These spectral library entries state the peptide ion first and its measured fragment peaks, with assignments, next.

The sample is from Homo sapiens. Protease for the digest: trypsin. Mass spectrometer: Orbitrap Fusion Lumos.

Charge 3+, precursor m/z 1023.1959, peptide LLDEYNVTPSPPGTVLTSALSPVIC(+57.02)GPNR
159.091 222
169.096 116
175.118 99 y1
178.190 170
181.691 65
190.021 71
199.181 77 a2
215.138 72
231.521 75
256.130 123 internal PGT
268.166 106
272.170 84
278.413 73
322.188 105
337.187 129
389.586 100
410.242 105
439.458 78
443.238 145 y4
471.248 89 b4
506.349 88
534.343 172
542.229 90
560.328 100
565.337 85 internal PPGTVL
593.304 374
603.266 216 y5
636.341 129
647.422 225
655.307 94
664.341 370
716.346 105 y6
735.379 548
783.455 108
806.425 109
830.386 134 b7-NH3
834.451 314 y16-NH3++
847.418 159 b7
905.482 181
912.472 999 y8
920.455 95
948.476 165 b8
960.018 150 y19-NH3++
963.471 95
968.518 206 y19++
999.502 797 y9
1002.534 625
1048.586 133
1056.474 162
1089.568 249
1101.176 102
1112.586 417 y10
1119.636 279
1183.611 176 y11
1218.602 150
1226.148 164
1232.712 136
1270.641 207 y12
1319.208 104
1361.768 106
1371.689 229 y13
1399.754 816
1501.790 201
1513.838 108
Confidence: high, 99%

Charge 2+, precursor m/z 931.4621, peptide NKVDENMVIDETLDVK
168.065 144
172.716 150
172.991 134
178.192 332
186.075 374
204.086 743
209.092 495
215.138 217
226.118 427 b2-NH3
240.097 158
243.143 561 b2
246.181 469 y2
272.171 302
324.200 204 b3-H2O
330.171 232
342.215 391 b3
345.650 178
361.207 182 y3
400.680 179
408.519 162
457.234 194 b4
476.262 210
675.367 322
676.360 247
704.382 302 y6
771.413 223
803.416 553
819.406 437 y7
916.502 323
987.539 440
1031.566 365 y9
1043.516 249 b9
1102.567 886
1158.537 258 b10
1162.577 221
1201.631 647
1276.633 277 y11
1361.661 660
1520.721 999 y13
1521.703 480
1619.785 645 y14
Confidence: high, 99%

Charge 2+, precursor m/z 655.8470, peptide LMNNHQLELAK
120.080 201
129.101 508 y1-H2O
130.085 311 y1-NH3
147.111 782 y1
159.091 171
169.132 511
175.118 193
178.217 999
185.164 158
210.639 129
217.135 621 a2
218.148 589 y2
234.053 134
241.368 145
245.129 148 b2
260.195 167
279.926 163
331.233 380 y3
381.191 164
381.759 152
396.178 410
533.782 471 y9++
573.355 256 y5
583.275 167
599.300 442 y10++
621.764 172
627.340 257
637.330 315
638.316 617
639.304 220
647.334 242 p-NH3++
647.825 274
683.402 184 y6-H2O
701.416 252 y6
738.327 328 b6
838.472 448 y7
855.383 251
856.391 252
935.448 222
952.510 212 y8
953.492 196
980.455 515 b8
1066.552 643 y9
1077.507 179
Confidence: high, 99%

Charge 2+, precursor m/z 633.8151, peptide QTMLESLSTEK
129.102 284 y1-H2O
130.086 110 y1-NH3
136.075 423
147.076 120
147.112 292 y1
175.118 307
178.220 187
183.149 120
184.108 160
185.091 164
211.143 127
212.102 183 b2-H2O
215.048 149
216.097 230
217.137 127
219.112 143
228.133 114
230.081 625
230.112 208 b2
232.075 306
240.134 146
242.150 137
244.166 120
247.108 174
289.162 329 y5++
294.182 321
311.106 169
326.116 165
338.182 116
340.187 292
343.143 118 b3-H2O
344.128 195 b3-NH3
374.192 106
377.204 114 y3
404.188 155
405.217 105
451.267 135
464.233 210 y4
517.273 261
577.316 125 y5
601.281 107
615.342 165
616.315 169
624.810 723 p-H2O++
630.358 267
664.351 547 y6
711.387 138
724.382 238
738.343 210
777.426 345
793.394 797 y7
797.332 115
824.470 217
836.946 144
837.416 186
884.409 266
888.473 109 y8-H2O
905.480 216
906.479 565 y8
937.554 166
955.447 999
957.438 119
1034.524 377
1037.518 437 y9
Confidence: high, 99%

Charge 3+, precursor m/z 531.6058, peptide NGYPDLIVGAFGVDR
136.075 204 Y immonium
147.113 97
157.134 107
159.092 85
172.073 96 b2
175.118 185 y1
183.148 999
204.629 88
209.092 179
211.143 318
213.087 304
230.113 189
247.261 87
270.110 110
301.227 125
306.145 542
326.167 96
329.220 129
335.135 118 b3
341.181 135
391.234 659
419.229 269
446.236 287 y4
504.243 192
593.298 284 y5
594.318 110
606.421 100
660.302 148 b6
721.361 876 y7
773.383 172 b7
784.814 102
790.914 99
820.428 476 y8
Confidence: high, 99%